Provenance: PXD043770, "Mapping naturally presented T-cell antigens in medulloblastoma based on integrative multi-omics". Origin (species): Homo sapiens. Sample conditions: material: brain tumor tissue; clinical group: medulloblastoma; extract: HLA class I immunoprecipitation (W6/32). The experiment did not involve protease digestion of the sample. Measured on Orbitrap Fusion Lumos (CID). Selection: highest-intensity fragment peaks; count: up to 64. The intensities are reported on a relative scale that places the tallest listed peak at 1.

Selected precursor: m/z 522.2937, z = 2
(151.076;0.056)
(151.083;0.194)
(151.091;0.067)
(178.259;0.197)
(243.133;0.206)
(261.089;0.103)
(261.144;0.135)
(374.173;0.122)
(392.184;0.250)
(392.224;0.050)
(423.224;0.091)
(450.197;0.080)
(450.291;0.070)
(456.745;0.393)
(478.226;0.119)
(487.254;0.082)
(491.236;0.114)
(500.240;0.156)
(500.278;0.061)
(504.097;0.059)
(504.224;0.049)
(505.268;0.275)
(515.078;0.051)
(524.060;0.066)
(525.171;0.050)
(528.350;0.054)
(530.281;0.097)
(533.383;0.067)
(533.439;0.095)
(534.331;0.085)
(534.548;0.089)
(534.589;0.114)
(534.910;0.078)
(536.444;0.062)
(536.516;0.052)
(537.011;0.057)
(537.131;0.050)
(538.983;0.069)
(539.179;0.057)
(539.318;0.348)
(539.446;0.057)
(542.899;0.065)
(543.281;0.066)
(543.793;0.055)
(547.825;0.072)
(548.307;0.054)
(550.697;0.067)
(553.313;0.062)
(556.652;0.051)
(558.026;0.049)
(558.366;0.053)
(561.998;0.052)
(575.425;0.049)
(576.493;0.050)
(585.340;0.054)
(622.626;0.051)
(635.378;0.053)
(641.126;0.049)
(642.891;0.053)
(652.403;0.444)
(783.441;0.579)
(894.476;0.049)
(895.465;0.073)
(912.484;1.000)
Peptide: QPTLVIMEL (0.99)
Calculated mass: 1042.5733 Da; Error: -0.4 ppm; Backbone bonds with an ion: 4 of 8; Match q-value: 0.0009; Residues whose order the peaks leave open: Q1-V5
Ions assigned:
- y2-H2O, 243.13
- internal ME, 261.09
- y2, 261.14
- y3-H2O, 374.17
- y3, 392.18
- b4-NH3, 423.22
- y4-H2O, 487.25
- y4, 505.27
- b5, 539.32
- b6-NH3, 635.38
- b6, 652.40
- b7, 783.44
- b8-H2O, 894.48
- b8-NH3, 895.47
- b8, 912.48